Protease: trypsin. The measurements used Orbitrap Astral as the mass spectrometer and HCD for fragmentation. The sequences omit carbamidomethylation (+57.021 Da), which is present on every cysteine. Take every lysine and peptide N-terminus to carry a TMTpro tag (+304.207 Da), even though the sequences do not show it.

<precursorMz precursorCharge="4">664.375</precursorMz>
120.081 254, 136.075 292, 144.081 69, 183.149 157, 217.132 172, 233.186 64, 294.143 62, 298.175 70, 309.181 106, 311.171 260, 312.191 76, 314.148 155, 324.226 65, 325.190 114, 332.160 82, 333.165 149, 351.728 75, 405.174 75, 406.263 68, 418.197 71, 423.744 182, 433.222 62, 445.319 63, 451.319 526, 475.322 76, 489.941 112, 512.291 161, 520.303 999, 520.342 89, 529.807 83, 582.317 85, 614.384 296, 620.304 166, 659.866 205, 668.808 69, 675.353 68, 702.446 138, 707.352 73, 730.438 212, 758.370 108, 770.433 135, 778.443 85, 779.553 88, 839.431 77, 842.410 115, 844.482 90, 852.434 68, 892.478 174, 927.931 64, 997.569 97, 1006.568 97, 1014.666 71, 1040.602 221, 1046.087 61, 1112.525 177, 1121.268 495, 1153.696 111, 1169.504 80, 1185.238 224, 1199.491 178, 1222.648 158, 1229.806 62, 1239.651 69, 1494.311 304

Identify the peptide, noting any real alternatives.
{"TNPLNITLPFSFIDYYK": "99%"}

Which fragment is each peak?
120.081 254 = imm(F), 136.075 292 = imm(Y), 144.081 69 = ?, 183.149 157 = ?, 217.132 172 = ?, 233.186 64 = ?, 294.143 62 = ?, 298.175 70 = ?, 309.181 106 = ?, 311.171 260 = ?, 312.191 76 = internal TLP, 314.148 155 = internal PFS-H2O, 324.226 65 = ?, 325.190 114 = ?, 332.160 82 = internal PFS, 333.165 149 = ?, 351.728 75 = ?, 405.174 75 = ?, 406.263 68 = b1, 418.197 71 = ?, 423.744 182 = ?, 433.222 62 = ?, 445.319 63 = ?, 451.319 526 = y1, 475.322 76 = ?, 489.941 112 = ?, 512.291 161 = ?, 520.303 999 = b2, 520.342 89 = ?, 529.807 83 = ?, 582.317 85 = ?, 614.384 296 = y2, 620.304 166 = ?, 659.866 205 = prec-H2O⁴⁺, 668.808 69 = ?, 675.353 68 = ?, 702.446 138 = a4, 707.352 73 = ?, 730.438 212 = b4, 758.370 108 = ?, 770.433 135 = ?, 778.443 85 = ?, 779.553 88 = ?, 839.431 77 = ?, 842.410 115 = ?, 844.482 90 = b5, 852.434 68 = ?, 892.478 174 = y4, 927.931 64 = ?, 997.569 97 = ?, 1006.568 97 = ?, 1014.666 71 = ?, 1040.602 221 = b7-H2O, 1046.087 61 = ?, 1112.525 177 = ?, 1121.268 495 = ?, 1153.696 111 = b8-H2O, 1169.504 80 = ?, 1185.238 224 = ?, 1199.491 178 = ?, 1222.648 158 = y7-NH3, 1229.806 62 = ?, 1239.651 69 = y7, 1494.311 304 = ?

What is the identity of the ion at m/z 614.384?
What appears at m/z 614.384 is y2, namely the last 2 residues (YK), charge 1+.

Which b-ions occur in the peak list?
b1, b2, b4 and b5.

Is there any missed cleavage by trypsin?
None were missed.